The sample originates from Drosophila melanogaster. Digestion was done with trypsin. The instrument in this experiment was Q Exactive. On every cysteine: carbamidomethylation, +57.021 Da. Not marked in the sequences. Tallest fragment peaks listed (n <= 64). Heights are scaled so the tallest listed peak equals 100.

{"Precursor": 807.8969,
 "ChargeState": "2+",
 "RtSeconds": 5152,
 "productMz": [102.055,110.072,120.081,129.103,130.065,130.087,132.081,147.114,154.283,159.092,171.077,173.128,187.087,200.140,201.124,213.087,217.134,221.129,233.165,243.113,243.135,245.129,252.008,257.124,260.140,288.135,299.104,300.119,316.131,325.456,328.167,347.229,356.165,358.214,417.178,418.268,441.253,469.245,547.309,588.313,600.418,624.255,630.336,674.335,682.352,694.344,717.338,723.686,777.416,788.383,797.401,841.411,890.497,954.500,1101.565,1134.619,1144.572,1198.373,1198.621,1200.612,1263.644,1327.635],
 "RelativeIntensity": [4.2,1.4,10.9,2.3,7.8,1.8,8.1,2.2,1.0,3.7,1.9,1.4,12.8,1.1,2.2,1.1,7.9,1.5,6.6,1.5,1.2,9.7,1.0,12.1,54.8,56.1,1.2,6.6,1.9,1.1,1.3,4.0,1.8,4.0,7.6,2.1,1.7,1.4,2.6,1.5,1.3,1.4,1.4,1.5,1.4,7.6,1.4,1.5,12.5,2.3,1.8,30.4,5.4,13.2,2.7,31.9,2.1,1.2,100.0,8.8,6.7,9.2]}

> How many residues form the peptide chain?
It contains 13 residues.

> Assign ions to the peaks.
[(147.114, "y1"), (347.229, "y3"), (418.268, "y4"), (547.309, "y5"), (694.344, "y6"), (841.411, "y7"), (954.500, "y8"), (1101.565, "y9"), (1198.621, "y10"), (288.135, "b2"), (417.178, "b3"), (129.103, "y1-H2O"), (130.087, "y1-NH3"), (777.416, "y7-CH4SO"), (890.497, "y8-CH4SO"), (469.245, "y8-NH3++"), (1134.619, "y10-CH4SO"), (260.140, "a2"), (173.128, "internal-SL-CO"), (201.124, "internal-SL"), (217.134, "internal-PF-CO"), (245.129, "internal-PF"), (316.131, "internal-WE"), (358.214, "internal-PFI"), (102.055, "imm(E)"), (120.081, "imm(F)"), (159.092, "imm(W)")]

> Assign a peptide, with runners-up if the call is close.
TWEPFIFM[+15.9949]EASLK
Certainty: 0.99
Close rivals: none found

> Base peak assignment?
That peak, m/z 1198.621, is y10: the last 10 residues (PFIFMEASLK), charge 1+.

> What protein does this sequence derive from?
Male fertility factor kl5 (kl-5, Q5LJN5), residues 1425 to 1437.

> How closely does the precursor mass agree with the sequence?
The error is -0.4 ppm relative to the theoretical m/z of 807.8973.

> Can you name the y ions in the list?
y1, y3, y4, y5, y6, y7, y8, y9 and y10.